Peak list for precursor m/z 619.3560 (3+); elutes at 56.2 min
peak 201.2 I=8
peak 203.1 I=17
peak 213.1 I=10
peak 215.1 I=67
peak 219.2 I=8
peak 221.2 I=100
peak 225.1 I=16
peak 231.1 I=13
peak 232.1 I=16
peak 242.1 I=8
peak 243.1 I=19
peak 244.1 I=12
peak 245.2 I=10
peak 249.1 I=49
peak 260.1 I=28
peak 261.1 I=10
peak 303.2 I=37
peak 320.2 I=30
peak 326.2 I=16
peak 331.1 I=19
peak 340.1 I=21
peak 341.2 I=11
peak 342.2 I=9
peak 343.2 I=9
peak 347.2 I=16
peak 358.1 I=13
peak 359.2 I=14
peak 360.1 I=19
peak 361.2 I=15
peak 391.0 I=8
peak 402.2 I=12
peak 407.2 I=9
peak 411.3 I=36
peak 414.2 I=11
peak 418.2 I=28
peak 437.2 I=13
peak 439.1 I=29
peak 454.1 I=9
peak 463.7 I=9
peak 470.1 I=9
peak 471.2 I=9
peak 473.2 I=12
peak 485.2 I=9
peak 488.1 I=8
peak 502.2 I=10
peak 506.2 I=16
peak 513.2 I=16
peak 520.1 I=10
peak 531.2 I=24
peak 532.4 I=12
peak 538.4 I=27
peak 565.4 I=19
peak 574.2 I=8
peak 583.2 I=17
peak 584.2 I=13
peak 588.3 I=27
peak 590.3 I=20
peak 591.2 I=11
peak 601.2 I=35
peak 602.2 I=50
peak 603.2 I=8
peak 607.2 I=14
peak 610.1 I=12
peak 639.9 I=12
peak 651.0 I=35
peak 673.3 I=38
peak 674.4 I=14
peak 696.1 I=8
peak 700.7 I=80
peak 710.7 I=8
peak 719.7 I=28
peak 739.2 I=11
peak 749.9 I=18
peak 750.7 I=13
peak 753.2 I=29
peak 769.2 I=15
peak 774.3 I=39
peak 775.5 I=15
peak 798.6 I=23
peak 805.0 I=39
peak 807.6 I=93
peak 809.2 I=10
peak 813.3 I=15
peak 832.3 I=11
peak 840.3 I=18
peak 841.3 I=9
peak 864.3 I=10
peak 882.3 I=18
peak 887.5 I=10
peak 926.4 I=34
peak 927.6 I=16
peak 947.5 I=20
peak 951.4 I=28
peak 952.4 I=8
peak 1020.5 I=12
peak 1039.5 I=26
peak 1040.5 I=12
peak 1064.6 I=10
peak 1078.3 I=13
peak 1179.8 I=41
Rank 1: ELDVVREQLTAAIASLK [0.99]
Chemical formula: C81H142N22O27
Explained intensity: 36%
Protein: Uncharacterized protein YuaE (yuaE, O32078)
Measured neutral mass: 1855.046 Da
Order not fixed by the main ion series: E1-L2, R6-Q8, L16-K17
What each peak is: a2 at 215.1, y2-H2O at 242.1, y2 at 260.1, y3 at 347.2, b3 at 358.1, y4 at 418.2, b4-H2O at 439.1, b8^2+ at 485.2, y5-H2O at 513.2, y5 at 531.2, y6 at 602.2, y6 13C at 603.2, y12^2+ at 651.0, y7 at 673.3, y7 13C at 674.4, y13^2+ at 700.7, b13^2+ at 719.7, y14^2+ at 749.9, y8 at 774.3, y8 13C at 775.5, y15^2+ at 807.6, a7 at 813.3, y9 at 887.5, b8-H2O at 951.4, b8-H2O 13C at 952.4

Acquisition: Source organism: Bacillus subtilis subsp. subtilis NCIB 3610 = ATCC 6051 = DSM 10. Recorded for this sample: strain: NCIB 3610; material: pellicle biofilm cells; time: 28 h. For digestion, trypsin was used. Ions fragmented via HCD. The fragment scans are low resolution (about ±0.5 m/z).